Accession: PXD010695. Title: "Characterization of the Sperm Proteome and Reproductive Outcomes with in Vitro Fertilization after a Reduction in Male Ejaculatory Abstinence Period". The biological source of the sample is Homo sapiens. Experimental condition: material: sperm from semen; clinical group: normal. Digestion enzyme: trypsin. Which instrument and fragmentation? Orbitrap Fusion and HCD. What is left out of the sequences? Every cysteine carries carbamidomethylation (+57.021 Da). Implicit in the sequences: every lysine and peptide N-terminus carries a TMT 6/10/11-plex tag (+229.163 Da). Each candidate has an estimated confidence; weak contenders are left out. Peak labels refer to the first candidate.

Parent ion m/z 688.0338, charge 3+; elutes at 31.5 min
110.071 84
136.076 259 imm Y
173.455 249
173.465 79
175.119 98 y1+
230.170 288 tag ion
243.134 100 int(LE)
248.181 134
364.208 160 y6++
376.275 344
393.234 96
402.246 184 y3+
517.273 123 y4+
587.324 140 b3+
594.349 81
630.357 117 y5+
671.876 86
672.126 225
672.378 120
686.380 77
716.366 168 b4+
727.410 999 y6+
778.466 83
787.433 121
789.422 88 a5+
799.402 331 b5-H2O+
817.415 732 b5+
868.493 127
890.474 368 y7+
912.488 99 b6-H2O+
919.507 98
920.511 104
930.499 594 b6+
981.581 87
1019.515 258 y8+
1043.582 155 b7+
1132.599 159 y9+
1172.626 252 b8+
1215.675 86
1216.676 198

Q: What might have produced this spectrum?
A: LEDETILEYPIDVQR
P(correct): 99%

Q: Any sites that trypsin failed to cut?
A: No site was missed.

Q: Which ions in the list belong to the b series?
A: b3, b4, b5, b6, b7 and b8.

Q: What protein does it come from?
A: Unconventional myosin-Vb (MYO5B, Q9ULV0), residues 42 to 56.

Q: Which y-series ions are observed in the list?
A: y1, y3, y4, y5, y6, y7, y8 and y9.